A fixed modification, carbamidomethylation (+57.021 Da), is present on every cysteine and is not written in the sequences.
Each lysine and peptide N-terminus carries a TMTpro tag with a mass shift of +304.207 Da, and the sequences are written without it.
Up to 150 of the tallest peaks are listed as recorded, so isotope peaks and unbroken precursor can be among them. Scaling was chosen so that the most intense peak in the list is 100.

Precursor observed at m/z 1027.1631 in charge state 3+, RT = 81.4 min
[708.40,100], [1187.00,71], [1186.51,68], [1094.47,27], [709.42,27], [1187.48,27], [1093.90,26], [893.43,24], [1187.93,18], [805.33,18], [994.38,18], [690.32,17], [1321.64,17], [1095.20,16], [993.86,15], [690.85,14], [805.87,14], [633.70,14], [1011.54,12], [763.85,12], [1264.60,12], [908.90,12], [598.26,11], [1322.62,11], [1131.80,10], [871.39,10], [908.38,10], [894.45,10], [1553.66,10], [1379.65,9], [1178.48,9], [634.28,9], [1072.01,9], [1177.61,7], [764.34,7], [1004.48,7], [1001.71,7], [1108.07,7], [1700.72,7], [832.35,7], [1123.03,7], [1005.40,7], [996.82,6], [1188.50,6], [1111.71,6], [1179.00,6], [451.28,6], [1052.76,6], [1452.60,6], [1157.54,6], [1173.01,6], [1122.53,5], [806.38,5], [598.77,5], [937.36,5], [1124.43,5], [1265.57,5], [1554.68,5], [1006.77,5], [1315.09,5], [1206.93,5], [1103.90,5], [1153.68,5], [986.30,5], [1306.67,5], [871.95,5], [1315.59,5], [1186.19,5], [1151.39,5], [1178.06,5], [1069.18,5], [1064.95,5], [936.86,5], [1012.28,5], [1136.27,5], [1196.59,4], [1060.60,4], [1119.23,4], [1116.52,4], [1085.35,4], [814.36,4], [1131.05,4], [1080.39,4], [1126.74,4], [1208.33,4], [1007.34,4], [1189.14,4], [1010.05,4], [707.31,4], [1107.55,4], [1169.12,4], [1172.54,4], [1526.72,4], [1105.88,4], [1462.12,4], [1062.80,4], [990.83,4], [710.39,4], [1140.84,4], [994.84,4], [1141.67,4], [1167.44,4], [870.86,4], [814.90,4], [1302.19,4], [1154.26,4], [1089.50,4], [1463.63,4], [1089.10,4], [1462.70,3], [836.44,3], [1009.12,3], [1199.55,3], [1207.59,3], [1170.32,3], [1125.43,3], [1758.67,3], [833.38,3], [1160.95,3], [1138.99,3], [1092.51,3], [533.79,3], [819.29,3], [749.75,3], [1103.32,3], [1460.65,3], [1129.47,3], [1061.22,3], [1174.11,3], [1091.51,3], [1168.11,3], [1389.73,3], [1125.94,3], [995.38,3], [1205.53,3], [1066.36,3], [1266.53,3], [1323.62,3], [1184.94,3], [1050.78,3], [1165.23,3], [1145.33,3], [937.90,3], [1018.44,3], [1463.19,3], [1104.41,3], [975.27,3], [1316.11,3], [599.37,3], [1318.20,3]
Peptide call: YGFCPHEALFTMGGNAEGQPCK
Confidence: very strong, 99%
Theoretical neutral mass: 3078.4647 Da; Bonds covered: 14 of 21; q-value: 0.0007; Neutral mass: 3078.467 Da; Order taken from the database: Y1-C4, P5-E7, A16-E17, P20-C21
Explained peaks:
708.40 y3
1187.00 b19++
1094.47 b17++
709.42 y3 isotope
893.43 y5
805.33 b11-H2O++
994.38 b15++
690.32 b9++ or y3-H2O
1321.64 y10
633.70 b8++
763.85 b10++
1264.60 y9
908.90 b13++
598.26 b7++
1322.62 y10 isotope
894.45 y5 isotope
1553.66 y12
1379.65 b9
1178.48 b7-NH3 or b19-NH3++
1004.48 y6-H2O
1700.72 y13
832.35 b4
451.28 y1
1452.60 y11
1265.57 y9 isotope
1554.68 y12 isotope
1526.72 b10
836.44 y4
1207.59 y8
833.38 b4 isotope

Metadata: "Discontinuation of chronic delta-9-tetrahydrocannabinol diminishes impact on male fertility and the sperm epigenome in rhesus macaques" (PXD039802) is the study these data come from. Species: Macaca mulatta. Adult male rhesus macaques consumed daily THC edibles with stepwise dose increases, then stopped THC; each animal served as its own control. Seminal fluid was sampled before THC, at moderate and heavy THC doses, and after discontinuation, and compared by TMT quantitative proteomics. Digestion of the proteins employed trypsin. Instrument used: Orbitrap Fusion. MS2 resolution: low (0.5 m/z tolerance).